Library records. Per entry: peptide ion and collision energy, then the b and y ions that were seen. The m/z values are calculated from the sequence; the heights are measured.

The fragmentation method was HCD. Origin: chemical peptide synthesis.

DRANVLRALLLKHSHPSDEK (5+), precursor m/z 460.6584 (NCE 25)
147.113 [13] y1
276.155 [41] y2
288.137 [59] y5^2
312.811 [8] y8^3
468.712 [19] y8^2
505.299 [6] b9^2
561.841 [11] b10^2
575.267 [12] y5
575.673 [100] b15^3
589.302 [7] y10^2
618.383 [23] b11^2
682.430 [13] b12^2

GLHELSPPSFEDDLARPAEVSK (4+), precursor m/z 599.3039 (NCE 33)
147.113 [50] y1
171.113 [13] b2
219.111 [3] b4^2
234.145 [71] y2
308.172 [45] b3
319.169 [4] b6^2
333.213 [21] y3
367.695 [52] b7^2
416.222 [12] b8^2
437.214 [54] b4
459.738 [4] b9^2
462.256 [6] y4
485.788 [17] y9^2
543.301 [24] y10^2
550.298 [28] b5
554.277 [12] y15^3
586.628 [19] y16^3
600.815 [28] y11^2
630.346 [20] y6
637.330 [100] b6
665.336 [29] y12^2
734.383 [9] b7
738.870 [31] y13^2
782.386 [39] y14^2
786.447 [10] y7
830.912 [48] y15^2
857.484 [14] y8
970.568 [12] y9
1031.497 [4] b19^2
1085.595 [6] y10
1200.622 [11] y11

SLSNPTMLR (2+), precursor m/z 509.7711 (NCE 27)
175.119 [6] y1
201.123 [40] b2
288.155 [6] b3
288.203 [4] y2
309.176 [19] y5^2
366.197 [2] y6^2
402.198 [2] b4
409.713 [5] y7^2
419.243 [3] y3
466.255 [1] y8^2
520.291 [5] y4
617.344 [81] y5
731.387 [22] y6
818.419 [100] y7

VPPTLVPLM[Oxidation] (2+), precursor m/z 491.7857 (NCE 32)
166.053 [100] y1
197.128 [16] b2
279.137 [24] y2
294.181 [10] b3
376.190 [89] y3
395.229 [6] b4
508.313 [84] b5
607.381 [46] b6

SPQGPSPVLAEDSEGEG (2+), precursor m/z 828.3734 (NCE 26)
185.092 [1] b2
205.082 [13] y2
262.103 [29] y3
313.151 [6] b3
370.172 [9] b4
391.146 [11] y4
467.225 [7] b5
478.178 [7] y5
554.257 [24] b6
593.205 [7] y6
722.247 [9] y7
750.378 [83] b8
793.285 [11] y8
863.462 [100] b9
906.369 [12] y9
934.499 [71] b10
1063.542 [50] b11
1102.490 [6] y11
1178.569 [47] b12
1265.601 [20] b13
1286.575 [2] y13
1343.596 [5] y14
1394.643 [39] b14
1451.665 [16] b15